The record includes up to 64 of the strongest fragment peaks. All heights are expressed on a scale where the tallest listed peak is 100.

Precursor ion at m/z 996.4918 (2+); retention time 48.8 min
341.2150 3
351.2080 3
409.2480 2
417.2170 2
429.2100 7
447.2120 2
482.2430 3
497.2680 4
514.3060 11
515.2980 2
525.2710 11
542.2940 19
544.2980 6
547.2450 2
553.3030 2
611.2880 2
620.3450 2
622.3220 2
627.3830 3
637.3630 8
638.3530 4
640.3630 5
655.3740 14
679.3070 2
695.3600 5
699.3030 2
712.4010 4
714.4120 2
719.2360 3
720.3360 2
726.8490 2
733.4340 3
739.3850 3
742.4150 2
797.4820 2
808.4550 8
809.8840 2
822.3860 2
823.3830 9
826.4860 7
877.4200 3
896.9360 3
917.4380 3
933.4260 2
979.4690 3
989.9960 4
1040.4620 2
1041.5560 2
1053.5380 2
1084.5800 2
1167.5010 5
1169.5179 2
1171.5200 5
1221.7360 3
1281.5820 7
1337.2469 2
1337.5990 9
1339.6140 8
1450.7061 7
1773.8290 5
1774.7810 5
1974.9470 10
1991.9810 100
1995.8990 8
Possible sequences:
#1 SLNNIIGLTDEPNEMFGK | very strong, 99%
Theoretical neutral mass: 1990.9670 Da
Cleavages seen: 10 of 17
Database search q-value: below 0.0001
Protein match: Tyrosine--tRNA ligase (SAMN05444388_104199, A0A1M5MKE5)
Location: 230-247
Protein's organism: Flavobacterium johnsoniae
Measured neutral mass: 1990.969 Da
Fragment assignments:
341.2150 3 n/a
351.2080 3 y3
409.2480 2 n/a
417.2170 2 n/a
429.2100 7 b4
447.2120 2 n/a
482.2430 3 y4
497.2680 4 n/a
514.3060 11 n/a
515.2980 2 n/a
525.2710 11 b5-NH3
542.2940 19 b5
544.2980 6 n/a
547.2450 2 n/a
553.3030 2 n/a
611.2880 2 y5
620.3450 2 n/a
622.3220 2 n/a
627.3830 3 a6
637.3630 8 b6-H2O
638.3530 4 b6-NH3
640.3630 5 n/a
655.3740 14 b6
679.3070 2 n/a
695.3600 5 n/a
699.3030 2 n/a
712.4010 4 b7
714.4120 2 n/a
719.2360 3 n/a
720.3360 2 n/a
726.8490 2 n/a
733.4340 3 n/a
739.3850 3 n/a
742.4150 2 n/a
797.4820 2 n/a
808.4550 8 b8-NH3
809.8840 2 n/a
822.3860 2 y7
823.3830 9 n/a
826.4860 7 n/a
877.4200 3 n/a
896.9360 3 n/a
917.4380 3 n/a
933.4260 2 y8-H2O
979.4690 3 n/a
989.9960 4 n/a
1040.4620 2 n/a
1041.5560 2 b10
1053.5380 2 n/a
1084.5800 2 n/a
1167.5010 5 y10
1169.5179 2 n/a
1171.5200 5 n/a
1221.7360 3 n/a
1281.5820 7 n/a
1337.2469 2 n/a
1337.5990 9 y12
1339.6140 8 n/a
1450.7061 7 y13
1773.8290 5 y16-H2O
1774.7810 5 n/a
1974.9470 10 n/a
1991.9810 100 prec
1995.8990 8 n/a

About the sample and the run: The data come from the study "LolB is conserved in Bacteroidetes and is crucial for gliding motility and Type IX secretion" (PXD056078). Taxonomy: Flavobacterium johnsoniae. Proteolytic enzyme: trypsin. Recorded on timsTOF Pro.